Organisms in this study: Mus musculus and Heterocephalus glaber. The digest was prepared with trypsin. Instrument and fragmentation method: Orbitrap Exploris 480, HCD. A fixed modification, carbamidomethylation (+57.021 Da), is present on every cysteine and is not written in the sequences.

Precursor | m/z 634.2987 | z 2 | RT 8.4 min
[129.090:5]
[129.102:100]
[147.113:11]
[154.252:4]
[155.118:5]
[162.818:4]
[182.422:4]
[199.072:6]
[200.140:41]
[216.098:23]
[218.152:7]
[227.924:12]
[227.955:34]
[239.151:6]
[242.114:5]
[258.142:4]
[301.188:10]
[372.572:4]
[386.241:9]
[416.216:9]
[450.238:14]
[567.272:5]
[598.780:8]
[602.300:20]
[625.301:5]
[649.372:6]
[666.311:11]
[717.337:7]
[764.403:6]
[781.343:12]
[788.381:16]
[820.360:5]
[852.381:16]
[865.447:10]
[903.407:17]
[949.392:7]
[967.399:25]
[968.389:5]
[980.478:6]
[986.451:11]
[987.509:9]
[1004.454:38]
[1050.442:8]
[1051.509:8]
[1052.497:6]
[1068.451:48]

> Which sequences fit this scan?
AKTN(+0.98)ADTDGM(+15.99)VK
ID confidence: near certain, 99%

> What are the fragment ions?
y1 147.113; y4 450.238; y6 666.311; y7 781.343; y8 852.381; y9 967.399; y10 1068.451; y11(2+) 598.780; b2 200.140; b3 301.188; b4 416.216; y1-18 129.102; y4-64 386.241; y8-64 788.381; y9-64 903.407; y9-18 949.392; y10-64 1004.454; y10-18 1050.442; parent-64(2+) 602.300

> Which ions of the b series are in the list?
b2, b3 and b4.

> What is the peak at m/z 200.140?
What appears at m/z 200.140 is b2, namely the first 2 residues (AK), charge 1+.

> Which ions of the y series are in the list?
y1, y4, y6, y7, y8, y9, y10 and y11.

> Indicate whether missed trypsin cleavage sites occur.
Yes; the enzyme missed 1, after K2.